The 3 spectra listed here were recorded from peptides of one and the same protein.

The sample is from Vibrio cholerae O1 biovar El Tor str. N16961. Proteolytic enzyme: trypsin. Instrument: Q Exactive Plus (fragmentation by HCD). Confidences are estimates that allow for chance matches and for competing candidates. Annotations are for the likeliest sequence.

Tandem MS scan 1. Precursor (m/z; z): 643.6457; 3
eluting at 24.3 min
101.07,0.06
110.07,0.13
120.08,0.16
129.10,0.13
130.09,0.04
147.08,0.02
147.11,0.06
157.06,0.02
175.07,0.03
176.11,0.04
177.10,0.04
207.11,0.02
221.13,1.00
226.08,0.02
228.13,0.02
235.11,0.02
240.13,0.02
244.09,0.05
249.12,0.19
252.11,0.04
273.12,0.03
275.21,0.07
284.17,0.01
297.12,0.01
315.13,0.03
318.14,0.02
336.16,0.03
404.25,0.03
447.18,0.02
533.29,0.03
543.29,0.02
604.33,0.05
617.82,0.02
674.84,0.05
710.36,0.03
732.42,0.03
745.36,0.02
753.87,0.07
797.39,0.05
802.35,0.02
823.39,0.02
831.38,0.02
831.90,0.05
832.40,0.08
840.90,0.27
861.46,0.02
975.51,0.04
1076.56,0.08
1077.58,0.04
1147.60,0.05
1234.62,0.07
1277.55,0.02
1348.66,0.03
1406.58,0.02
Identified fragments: 147.11 y1, 275.21 y2, 404.25 y3, 533.29 y4, 604.33 y5, 732.42 y6, 861.46 y7, 975.51 y8, 1076.56 y9, 1147.60 y10, 1234.62 y11, 617.82 y11++, 1348.66 y12, 674.84 y12++, 710.36 y13++, 753.87 y14++, 797.39 y15++, 840.90 y16++, 249.12 b2, 336.16 b3, 129.10 y1-H2O, 130.09 y1-NH3, 745.36 y14-NH3++, 831.90 y16-H2O++, 832.40 y16-NH3++, 318.14 b3-H2O, 221.13 a2, 147.08 internal-SS-CO, 157.06 internal-SS-H2O, 175.07 internal-SS, 207.11 internal-FS-CO, 226.08 internal-NE-H2O, 235.11 internal-FS, 244.09 internal-NE, 273.12 internal-SAN, 120.08 F immonium
Proposed sequence: TFSSSANSATNEKAEEKK
Posterior probability: 99%
Lower-ranked matches: none close

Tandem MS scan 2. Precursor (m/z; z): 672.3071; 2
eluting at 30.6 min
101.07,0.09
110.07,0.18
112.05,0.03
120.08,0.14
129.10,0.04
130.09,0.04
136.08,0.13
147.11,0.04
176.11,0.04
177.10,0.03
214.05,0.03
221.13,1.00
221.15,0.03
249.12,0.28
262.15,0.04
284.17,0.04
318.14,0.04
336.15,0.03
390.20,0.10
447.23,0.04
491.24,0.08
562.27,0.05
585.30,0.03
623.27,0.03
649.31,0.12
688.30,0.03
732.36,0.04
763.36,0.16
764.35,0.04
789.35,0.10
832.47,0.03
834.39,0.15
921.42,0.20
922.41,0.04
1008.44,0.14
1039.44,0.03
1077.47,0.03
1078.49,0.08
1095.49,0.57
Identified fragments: 147.11 y1, 390.20 y3, 491.24 y4, 562.27 y5, 649.31 y6, 763.36 y7, 834.39 y8, 921.42 y9, 1008.44 y10, 1095.49 y11, 249.12 b2, 336.15 b3, 129.10 y1-H2O, 130.09 y1-NH3, 1077.47 y11-H2O, 318.14 b3-H2O, 221.13 a2, 120.08 F immonium
Proposed sequence: TFSSSANSATNEK
Posterior probability: 99%
Lower-ranked matches: none close

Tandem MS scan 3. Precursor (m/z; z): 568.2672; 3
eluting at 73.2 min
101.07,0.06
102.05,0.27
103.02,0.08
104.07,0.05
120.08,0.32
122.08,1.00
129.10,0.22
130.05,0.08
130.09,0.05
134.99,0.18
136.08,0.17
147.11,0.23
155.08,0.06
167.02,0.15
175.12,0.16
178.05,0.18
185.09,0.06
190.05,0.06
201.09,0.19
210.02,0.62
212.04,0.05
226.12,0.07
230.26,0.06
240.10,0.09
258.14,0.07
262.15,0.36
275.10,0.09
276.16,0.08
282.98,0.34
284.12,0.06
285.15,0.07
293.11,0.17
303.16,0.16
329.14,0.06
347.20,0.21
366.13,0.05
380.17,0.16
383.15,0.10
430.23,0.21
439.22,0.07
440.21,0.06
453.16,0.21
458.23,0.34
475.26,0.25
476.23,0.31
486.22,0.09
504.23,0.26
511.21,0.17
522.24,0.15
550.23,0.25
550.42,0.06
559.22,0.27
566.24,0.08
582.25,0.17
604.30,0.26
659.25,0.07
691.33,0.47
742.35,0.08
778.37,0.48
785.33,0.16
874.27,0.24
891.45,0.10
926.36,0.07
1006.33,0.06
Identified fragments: 175.12 y1, 347.20 y3, 475.26 y4, 604.30 y5, 691.33 y6, 778.37 y7, 891.45 y8, 383.15 b4, 511.21 b5, 582.25 b6, 155.08 a2, 226.12 a3, 329.14 internal-AEQ, 101.07 Q immonium, 102.05 E immonium
Proposed sequence: (pyro)-QAAEQATELSSEQATR
Posterior probability: 99%
Lower-ranked matches: none close

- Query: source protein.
  PTS system fructose-specific EIIB'BC component (fruA, Q9KM72).

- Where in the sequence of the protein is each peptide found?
  QAAEQATELSSEQATR (97-112), TFSSSANSATNEK (225-237), TFSSSANSATNEKAEEKK (225-242).

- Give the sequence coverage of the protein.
  34 of 580 residues covered (6%).